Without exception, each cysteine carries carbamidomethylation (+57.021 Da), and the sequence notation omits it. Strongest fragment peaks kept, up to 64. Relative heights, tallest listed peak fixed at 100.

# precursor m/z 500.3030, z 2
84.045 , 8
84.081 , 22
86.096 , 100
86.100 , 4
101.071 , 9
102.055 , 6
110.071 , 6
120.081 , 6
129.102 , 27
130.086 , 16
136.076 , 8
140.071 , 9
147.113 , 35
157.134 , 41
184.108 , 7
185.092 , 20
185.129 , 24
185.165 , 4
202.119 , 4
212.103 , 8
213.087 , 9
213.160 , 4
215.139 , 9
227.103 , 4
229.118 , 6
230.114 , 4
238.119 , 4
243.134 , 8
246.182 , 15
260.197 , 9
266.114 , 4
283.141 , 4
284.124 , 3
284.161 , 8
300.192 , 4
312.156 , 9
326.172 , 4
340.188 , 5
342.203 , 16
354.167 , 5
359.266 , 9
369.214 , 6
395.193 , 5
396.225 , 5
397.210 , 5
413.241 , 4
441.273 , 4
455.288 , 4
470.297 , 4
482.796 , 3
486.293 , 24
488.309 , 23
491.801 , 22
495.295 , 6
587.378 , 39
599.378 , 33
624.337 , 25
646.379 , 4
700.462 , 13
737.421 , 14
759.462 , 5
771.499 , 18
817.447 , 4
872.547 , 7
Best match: LN[Deamidated]IIAVDIK 90%
Mods: deamidation on N2
Molecular formula: C46H82N10O14
Monoisotopic mass: 998.6012 Da
Matched intensity: 33%
Bonds covered: 5 of 8
Assignments:
84.045 , 8 unknown
84.081 , 22 K-NH3 immonium
86.096 , 100 L/I immonium
86.100 , 4 unknown
101.071 , 9 unknown
102.055 , 6 unknown
110.071 , 6 unknown
120.081 , 6 unknown
129.102 , 27 y1-H2O
130.086 , 16 y1-NH3
136.076 , 8 unknown
140.071 , 9 unknown
147.113 , 35 y1
157.134 , 41 unknown
184.108 , 7 unknown
185.092 , 20 unknown
185.129 , 24 unknown
185.165 , 4 unknown
202.119 , 4 unknown
212.103 , 8 unknown
213.087 , 9 unknown
213.160 , 4 unknown
215.139 , 9 unknown
227.103 , 4 unknown
229.118 , 6 b2
230.114 , 4 unknown
238.119 , 4 unknown
243.134 , 8 unknown
246.182 , 15 unknown
260.197 , 9 y2
266.114 , 4 unknown
283.141 , 4 unknown
284.124 , 3 unknown
284.161 , 8 unknown
300.192 , 4 unknown
312.156 , 9 unknown
326.172 , 4 unknown
340.188 , 5 unknown
342.203 , 16 b3
354.167 , 5 unknown
359.266 , 9 unknown
369.214 , 6 unknown
395.193 , 5 unknown
396.225 , 5 unknown
397.210 , 5 unknown
413.241 , 4 int(N[Deamidated]IIA)
441.273 , 4 unknown
455.288 , 4 b4
470.297 , 4 unknown
482.796 , 3 unknown
486.293 , 24 unknown
488.309 , 23 unknown
491.801 , 22 unknown
495.295 , 6 unknown
587.378 , 39 unknown
599.378 , 33 unknown
624.337 , 25 unknown
646.379 , 4 unknown
700.462 , 13 unknown
737.421 , 14 unknown
759.462 , 5 unknown
771.499 , 18 y7
817.447 , 4 unknown
872.547 , 7 unknown

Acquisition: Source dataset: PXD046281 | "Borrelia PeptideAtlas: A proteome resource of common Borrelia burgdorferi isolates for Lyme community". Sample: Borreliella burgdorferi. Sample details: run type: fraction series; strain: B31-5A4; extract: total proteome, high pH reversed-phase fractionation; fraction: fraction 4.